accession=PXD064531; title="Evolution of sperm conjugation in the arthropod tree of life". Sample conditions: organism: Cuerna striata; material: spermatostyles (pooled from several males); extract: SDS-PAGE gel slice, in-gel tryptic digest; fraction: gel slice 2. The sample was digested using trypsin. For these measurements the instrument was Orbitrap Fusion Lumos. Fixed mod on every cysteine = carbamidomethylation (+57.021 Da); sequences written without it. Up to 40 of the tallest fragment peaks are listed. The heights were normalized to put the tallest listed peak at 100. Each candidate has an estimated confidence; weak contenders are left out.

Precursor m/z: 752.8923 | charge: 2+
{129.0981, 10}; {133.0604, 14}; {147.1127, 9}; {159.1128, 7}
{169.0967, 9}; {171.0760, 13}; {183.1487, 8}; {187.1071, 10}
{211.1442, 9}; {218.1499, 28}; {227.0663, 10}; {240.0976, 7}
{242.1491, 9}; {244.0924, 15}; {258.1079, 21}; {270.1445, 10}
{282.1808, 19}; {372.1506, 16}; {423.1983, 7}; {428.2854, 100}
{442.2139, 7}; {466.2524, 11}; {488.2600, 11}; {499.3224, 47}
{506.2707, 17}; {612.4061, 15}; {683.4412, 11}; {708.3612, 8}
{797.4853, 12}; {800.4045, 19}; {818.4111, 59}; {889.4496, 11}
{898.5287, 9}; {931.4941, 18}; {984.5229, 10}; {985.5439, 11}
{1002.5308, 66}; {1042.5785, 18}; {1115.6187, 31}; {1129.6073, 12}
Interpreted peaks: 133.0604: y1 | 244.0924: y2-H2O | 372.1506: y3-H2O | 423.1983: internal-HTPS | 466.2524: b9^2 | 488.2600: b5-H2O | 506.2707: b5 | 800.4045: b8-H2O | 818.4111: b8 | 931.4941: b9 | 984.5229: b10-H2O | 1002.5308: b10 | 1115.6187: b11
Best candidate: IGPHTPSQLAIQEN
Match confidence: fairly confident
Competing matches: none
Modified residues: none
Molecular formula: C65H105N19O22
Calculated monoisotopic mass: 1503.7682 Da
From protein: Fructose-bisphosphate aldolase (g.28722, A0A1B6FL84)
Protein positions: 155-168
Observed mass: 1503.770 Da
Termini: one end was not made by the enzyme
Residues whose order the peaks leave open: I1-T5, P6-Q8, Q12-E13